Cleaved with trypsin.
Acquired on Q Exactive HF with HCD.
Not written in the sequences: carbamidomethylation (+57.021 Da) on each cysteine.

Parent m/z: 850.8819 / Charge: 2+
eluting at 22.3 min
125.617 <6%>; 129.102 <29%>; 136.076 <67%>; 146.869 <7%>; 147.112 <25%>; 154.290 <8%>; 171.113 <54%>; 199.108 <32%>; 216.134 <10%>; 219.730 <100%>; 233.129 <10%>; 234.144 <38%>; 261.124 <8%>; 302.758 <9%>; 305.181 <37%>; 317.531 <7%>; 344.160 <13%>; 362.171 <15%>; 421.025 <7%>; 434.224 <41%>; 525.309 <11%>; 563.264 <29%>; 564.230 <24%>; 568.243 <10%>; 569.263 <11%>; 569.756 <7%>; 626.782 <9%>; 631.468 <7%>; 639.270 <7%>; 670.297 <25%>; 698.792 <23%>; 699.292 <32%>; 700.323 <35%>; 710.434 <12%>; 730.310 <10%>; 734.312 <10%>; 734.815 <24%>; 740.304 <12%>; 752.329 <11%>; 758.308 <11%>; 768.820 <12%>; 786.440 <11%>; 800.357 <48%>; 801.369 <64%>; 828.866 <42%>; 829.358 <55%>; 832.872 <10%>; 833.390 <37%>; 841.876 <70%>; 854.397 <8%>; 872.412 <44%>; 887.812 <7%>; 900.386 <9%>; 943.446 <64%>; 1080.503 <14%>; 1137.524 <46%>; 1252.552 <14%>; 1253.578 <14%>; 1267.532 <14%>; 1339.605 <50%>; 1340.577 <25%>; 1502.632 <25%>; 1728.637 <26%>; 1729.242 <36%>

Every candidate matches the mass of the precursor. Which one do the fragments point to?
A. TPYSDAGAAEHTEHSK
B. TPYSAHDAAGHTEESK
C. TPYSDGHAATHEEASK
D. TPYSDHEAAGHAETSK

C

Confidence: 0.99
Fragment matches: 147.112 y1+ +K, 234.144 y2+ +S, 305.181 y3+ +A, 434.224 y4+ +E, 563.264 y5+ +E, 700.323 y6+ +H, 801.369 y7+ +T, 872.412 y8+ +A, 943.446 y9+ +A, 1080.503 y10+ +H, 1137.524 y11+ +G, 569.263 y11++, 1252.552 y12+ +D, 626.782 y12++, 1339.605 y13+ +S, 670.297 y13++, 1502.632 y14+ +Y, 800.357 y15++ +P, 199.108 b2+ +TP, 362.171 b3+ +Y, 564.230 b5+ +SD, 758.308 b7+ +GH, 829.358 b8+ +A, 900.386 b9+ +A, 569.756 b11++ +TH, 1267.532 b12+ +E, 698.792 b13++ +E, 734.312 b14++ +A, 129.102 y1-H2O+, 216.134 y2-H2O+, 854.397 y8-H2O+, 344.160 b3-H2O+, 740.304 b7-H2O+, 768.820 b15-H2O++, 171.113 a2+, 730.310 a7+, 841.876 prec-H2O++, 233.129 int(PY-CO), 261.124 int(PY), 136.076 immonium Y, 699.292 b13++ 13C